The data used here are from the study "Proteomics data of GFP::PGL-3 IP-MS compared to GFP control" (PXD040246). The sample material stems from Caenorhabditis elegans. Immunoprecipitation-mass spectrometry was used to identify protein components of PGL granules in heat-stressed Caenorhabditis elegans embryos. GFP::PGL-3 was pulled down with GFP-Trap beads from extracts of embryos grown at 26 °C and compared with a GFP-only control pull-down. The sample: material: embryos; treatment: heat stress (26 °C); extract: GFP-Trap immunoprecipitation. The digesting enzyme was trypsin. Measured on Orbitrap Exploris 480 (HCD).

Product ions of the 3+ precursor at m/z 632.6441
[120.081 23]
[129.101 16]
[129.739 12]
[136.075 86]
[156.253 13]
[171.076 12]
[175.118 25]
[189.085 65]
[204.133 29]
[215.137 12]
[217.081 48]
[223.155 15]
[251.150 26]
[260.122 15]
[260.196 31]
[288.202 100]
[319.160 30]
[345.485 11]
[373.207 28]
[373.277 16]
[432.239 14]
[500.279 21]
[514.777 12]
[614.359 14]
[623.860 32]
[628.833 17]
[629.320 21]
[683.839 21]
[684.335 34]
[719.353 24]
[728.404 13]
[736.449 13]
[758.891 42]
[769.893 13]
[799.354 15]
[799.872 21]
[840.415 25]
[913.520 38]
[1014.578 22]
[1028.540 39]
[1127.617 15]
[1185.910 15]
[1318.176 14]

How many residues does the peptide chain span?
The peptide is 18 residues long.

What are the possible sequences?
SEYGGFGAVN[Deamidated]GKVEPDIR, probability 0.99

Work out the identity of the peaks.
- 175.118: y1+ +R
- 288.202: y2+ +I
- 500.279: y4+ +PD
- 629.320: y5+ +E
- 728.404: y6+ +V
- 913.520: y8+ +GK
- 1028.540: y9+ +N[Deamidated]
- 514.777: y9++
- 1127.617: y10+ +V
- 758.891: y15++
- 840.415: y16++ +Y
- 217.081: b2+ +SE
- 189.085: a2+
- 120.081: immonium F
- 136.075: immonium Y

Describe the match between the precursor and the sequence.
Against the calculated m/z of 632.6426, the error is +2.3 ppm.

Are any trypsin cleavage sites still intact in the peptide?
1, after K12.

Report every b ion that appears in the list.
b2.